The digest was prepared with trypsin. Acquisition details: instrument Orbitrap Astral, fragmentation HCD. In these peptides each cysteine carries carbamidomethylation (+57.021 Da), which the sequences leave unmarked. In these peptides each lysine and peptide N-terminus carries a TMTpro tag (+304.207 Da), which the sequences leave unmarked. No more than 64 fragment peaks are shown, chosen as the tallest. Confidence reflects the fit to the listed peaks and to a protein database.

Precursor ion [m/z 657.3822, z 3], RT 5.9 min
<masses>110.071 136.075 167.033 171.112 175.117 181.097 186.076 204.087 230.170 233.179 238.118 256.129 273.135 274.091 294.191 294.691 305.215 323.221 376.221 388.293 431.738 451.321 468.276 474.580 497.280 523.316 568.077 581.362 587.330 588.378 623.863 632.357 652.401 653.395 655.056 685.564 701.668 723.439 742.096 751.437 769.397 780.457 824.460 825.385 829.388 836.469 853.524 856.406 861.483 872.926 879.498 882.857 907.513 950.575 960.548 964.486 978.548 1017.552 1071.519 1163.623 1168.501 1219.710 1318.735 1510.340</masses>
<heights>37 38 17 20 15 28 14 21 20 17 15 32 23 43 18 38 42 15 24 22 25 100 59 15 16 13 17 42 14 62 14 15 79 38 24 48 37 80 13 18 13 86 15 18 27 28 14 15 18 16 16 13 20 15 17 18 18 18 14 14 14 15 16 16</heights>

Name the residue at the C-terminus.
Lysine (K)

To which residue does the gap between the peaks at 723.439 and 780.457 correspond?
Gap of 57.018 observed, consistent with residue mass 57.021 for glycine (G).

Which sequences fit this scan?
YLAAGPTIQYHK 0.99

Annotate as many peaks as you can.
110.071 = immonium H, 136.075 = immonium Y, 238.118 = int(GPT-H2O), 256.129 = int(GPT), 294.691 = y(2)++, 305.215 = intact tag, 376.221 = y(3)++, 431.738 = y(4)-NH3++, 451.321 = y(1), 468.276 = b(1), 581.362 = b(2), 587.330 = y(7)-NH3++, 588.378 = y(2), 652.401 = b(3), 723.439 = b(4), 751.437 = y(3), 780.457 = b(5), 861.483 = y(4)-H2O, 879.498 = y(4), 960.548 = b(7)-H2O, 978.548 = b(7), 1219.710 = b(9), 1318.735 = y(9)

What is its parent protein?
Vang-like protein 2 (VANGL2, Q9ULK5), residues 441 to 452.

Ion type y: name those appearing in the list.
y1, y2, y3, y4 and y9.

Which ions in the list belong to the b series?
b1, b2, b3, b4, b5, b7 and b9.

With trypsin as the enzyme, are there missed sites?
It has none.